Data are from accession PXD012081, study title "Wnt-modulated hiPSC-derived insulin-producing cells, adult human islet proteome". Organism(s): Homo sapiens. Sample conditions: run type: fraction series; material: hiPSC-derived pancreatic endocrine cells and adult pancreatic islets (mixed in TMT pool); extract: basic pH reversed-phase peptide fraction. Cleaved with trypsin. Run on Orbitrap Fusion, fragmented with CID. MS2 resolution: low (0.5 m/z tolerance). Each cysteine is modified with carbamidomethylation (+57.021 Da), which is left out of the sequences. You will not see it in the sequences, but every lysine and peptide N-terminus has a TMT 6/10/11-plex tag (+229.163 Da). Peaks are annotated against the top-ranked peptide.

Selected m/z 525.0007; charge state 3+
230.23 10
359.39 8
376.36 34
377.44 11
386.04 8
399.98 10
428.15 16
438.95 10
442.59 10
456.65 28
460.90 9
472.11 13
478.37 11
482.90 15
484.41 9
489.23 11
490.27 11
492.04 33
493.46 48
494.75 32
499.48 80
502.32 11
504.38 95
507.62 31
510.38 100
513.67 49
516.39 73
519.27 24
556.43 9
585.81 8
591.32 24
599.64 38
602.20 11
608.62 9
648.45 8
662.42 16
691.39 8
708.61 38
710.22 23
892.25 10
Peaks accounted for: 376.36 y1 +K, 504.38 y2 +Q, 591.32 y3 +S, 662.42 y4 +A, 494.75 y7²⁺ +VLL, 399.98 b5²⁺, 456.65 b6²⁺ +L, 492.04 b7²⁺ +A, 599.64 b9²⁺ +SQ, 359.39 y1-NH3, 482.90 b7-H2O²⁺, 519.27 p-H2O³⁺, 377.44 y1 M+1
Possible sequences: {"AREVLLASQK": "high"}
Theoretical neutral mass: 1571.9765 Da
Backbone bonds with an ion: 6 of 9
From protein: Small ribosomal subunit protein bS16m (MRPS16, Q9Y3D3)
Species: Homo sapiens
Observed mass: 1571.980 Da
Residues the ladder does not order: A1-E3, V4-L5